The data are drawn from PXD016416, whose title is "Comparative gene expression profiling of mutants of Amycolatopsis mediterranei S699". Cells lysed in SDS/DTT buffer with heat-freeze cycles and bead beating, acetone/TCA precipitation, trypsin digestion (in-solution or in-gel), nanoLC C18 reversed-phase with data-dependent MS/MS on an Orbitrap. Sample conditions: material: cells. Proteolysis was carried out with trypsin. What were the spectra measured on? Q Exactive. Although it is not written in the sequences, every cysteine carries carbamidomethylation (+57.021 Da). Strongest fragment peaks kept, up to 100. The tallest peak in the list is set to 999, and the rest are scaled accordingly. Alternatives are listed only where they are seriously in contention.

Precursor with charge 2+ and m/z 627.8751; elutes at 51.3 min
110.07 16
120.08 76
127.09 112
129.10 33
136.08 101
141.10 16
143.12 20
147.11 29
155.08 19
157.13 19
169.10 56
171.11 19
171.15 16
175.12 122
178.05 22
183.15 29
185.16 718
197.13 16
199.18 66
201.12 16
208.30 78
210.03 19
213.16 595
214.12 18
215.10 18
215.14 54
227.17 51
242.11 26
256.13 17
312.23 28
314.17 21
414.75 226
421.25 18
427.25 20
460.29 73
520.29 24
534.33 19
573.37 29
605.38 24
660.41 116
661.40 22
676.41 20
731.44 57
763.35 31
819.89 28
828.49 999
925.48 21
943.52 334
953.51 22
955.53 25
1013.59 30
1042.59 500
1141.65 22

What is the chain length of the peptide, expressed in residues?
Its length is 12 residues.

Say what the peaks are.
175.12 (y1 +R) | 460.29 (y4 +SVV) | 573.37 (y5 +I) | 660.41 (y6 +S) | 731.44 (y7 +A) | 828.49 (y8 +P) | 414.75 (y8²⁺) | 943.52 (y9 +D) | 1042.59 (y10 +V) | 1141.65 (y11 +V) | 213.16 (b2 +IV) | 312.23 (b3 +V) | 427.25 (b4 +D) | 185.16 (a2) | 141.10 (int PA-CO) | 169.10 (int PA) | 201.12 (int SI) | 215.10 (int VD) | 256.13 (int PAS) | 314.17 (int VVD)

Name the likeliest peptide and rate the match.
IVVDPASISVVR (prob. 99%)

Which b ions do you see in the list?
b2, b3 and b4.

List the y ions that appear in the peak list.
y1, y4, y5, y6, y7, y8, y9, y10 and y11.

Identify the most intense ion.
The peak at m/z 828.49 is the ion y8, which here means the last 8 residues (PASISVVR), charge 1+.